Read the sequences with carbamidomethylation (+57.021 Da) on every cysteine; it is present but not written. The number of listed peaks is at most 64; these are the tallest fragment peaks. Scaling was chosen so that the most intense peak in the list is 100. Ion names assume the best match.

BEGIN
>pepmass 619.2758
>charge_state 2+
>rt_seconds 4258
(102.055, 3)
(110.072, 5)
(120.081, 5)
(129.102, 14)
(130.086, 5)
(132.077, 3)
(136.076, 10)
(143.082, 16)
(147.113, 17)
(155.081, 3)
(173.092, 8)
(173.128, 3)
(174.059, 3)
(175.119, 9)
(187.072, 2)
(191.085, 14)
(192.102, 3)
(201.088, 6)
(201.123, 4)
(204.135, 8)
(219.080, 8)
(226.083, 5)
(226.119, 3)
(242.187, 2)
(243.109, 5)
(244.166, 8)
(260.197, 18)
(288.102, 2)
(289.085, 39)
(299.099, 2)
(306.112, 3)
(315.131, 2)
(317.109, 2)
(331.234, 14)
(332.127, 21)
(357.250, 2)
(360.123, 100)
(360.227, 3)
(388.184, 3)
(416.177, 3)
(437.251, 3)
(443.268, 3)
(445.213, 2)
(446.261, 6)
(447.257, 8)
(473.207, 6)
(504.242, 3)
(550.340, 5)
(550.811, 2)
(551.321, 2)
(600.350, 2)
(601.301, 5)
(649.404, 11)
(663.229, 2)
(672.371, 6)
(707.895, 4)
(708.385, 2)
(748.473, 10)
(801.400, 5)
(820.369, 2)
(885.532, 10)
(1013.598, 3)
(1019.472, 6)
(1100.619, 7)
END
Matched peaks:
| m/z | ion |
|---|---|
| 102.055 | E immonium |
| 129.102 | y1-H2O+ |
| 130.086 | y1-NH3+ |
| 147.113 | y1+ |
| 191.085 | a2+ |
| 219.080 | b2+ |
| 244.166 | y2+ |
| 288.102 | b3-H2O+ |
| 306.112 | b3+ |
| 357.250 | y3+ |
| 801.400 | y7+ |
| 1019.472 | y9+ |
Candidate peptides:
1) SMSMEEADLPK [highly likely, 90%]
Modified residues: none
Molecular formula: C50H84N12O20S2
Calculated monoisotopic mass: 1236.5366 Da
Explained intensity: 18%
Bond coverage: 6 of 10
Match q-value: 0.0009
Source protein: Uncharacterized protein (DPMN_166869, A0A9D4IUJ2)
Residues: 240-250
Observed mass: 1236.537 Da
Order not fixed by the main ion series: S1-M2, E5-D8
Another precursor seems to contribute: AENQAGSVSQHVVLYVR [z=3] - y1+ 175.119, b2+ 201.088, b3+ 315.131, y3+ 437.251, y5+ 649.404, y6+ 748.473, y7+ 885.532, y9+ 1100.619

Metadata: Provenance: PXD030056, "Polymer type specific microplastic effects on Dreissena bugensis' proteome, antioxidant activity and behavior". Material from Dreissena rostriformis bugensis was analysed. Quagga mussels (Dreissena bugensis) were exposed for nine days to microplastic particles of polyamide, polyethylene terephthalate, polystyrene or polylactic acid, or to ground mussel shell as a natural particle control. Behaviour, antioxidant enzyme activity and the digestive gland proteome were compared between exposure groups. Digestive gland lysed in urea/thiourea/CHAPS buffer, sonicated, reduced, alkylated and trypsin-digested in solution; nano-LC on PepMap C18 (50 cm) with 170 min gradient; Q Exactive HF-X data-dependent acquisition, top 15. Sample conditions: material: digestive gland. Peptides were generated by digestion with trypsin. Data acquired on Q Exactive HF-X.